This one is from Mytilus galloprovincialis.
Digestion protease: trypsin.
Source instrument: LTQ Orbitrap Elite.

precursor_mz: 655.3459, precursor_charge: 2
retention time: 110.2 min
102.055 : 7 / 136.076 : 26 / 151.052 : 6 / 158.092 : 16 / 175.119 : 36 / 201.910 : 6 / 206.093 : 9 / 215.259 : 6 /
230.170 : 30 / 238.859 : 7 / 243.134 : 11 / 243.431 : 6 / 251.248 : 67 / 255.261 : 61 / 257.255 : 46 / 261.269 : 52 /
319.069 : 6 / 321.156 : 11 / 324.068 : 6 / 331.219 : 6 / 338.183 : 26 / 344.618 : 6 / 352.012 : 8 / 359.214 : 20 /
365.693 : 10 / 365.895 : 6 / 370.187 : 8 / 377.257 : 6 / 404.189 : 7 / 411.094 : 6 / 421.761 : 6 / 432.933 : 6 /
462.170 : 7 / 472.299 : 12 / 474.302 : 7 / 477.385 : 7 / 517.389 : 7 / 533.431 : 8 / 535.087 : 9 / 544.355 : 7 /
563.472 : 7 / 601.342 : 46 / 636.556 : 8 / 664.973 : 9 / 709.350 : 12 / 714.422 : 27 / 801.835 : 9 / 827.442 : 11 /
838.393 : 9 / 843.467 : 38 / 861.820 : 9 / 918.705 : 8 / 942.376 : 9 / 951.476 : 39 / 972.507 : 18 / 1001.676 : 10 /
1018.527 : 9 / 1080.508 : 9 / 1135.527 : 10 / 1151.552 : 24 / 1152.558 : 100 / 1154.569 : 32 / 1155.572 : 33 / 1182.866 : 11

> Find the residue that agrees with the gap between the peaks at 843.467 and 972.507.
Gap 129.040: glutamate (E), residue mass 129.043.

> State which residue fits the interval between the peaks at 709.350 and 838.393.
Gap: 129.043 | Match: glutamate (E) | Residue mass: 129.043

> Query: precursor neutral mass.
1308.677 Da = 2 × (m/z − 1.00728).

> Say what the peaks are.
175.119: y1 | 338.183: y2 | 709.350: y5 | 838.393: y6 | 951.476: y7 | 359.214: b1 | 472.299: b2 | 601.342: b3 | 714.422: b4 | 843.467: b5 | 972.507: b6 | 158.092: y1-NH3 | 321.156: y2-NH3 | 331.219: a1 | 102.055: E immonium | 136.076: Y immonium | 230.170: whole tag

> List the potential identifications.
{"(tmt)-ELELEEYR": "very strong"}

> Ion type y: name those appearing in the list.
y1, y2, y5, y6 and y7.

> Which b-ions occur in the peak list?
b1, b2, b3, b4, b5 and b6.